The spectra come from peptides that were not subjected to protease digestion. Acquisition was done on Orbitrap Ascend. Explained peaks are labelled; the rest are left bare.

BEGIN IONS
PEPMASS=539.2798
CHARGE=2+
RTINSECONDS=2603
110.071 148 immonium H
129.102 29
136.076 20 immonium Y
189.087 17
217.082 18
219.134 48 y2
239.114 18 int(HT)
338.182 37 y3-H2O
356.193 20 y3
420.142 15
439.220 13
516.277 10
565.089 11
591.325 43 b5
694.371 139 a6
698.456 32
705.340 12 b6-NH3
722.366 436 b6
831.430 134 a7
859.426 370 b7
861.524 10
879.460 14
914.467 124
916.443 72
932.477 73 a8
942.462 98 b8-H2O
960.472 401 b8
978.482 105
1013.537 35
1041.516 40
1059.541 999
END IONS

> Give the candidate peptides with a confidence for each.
{"RLYTGMHTV": 0.99}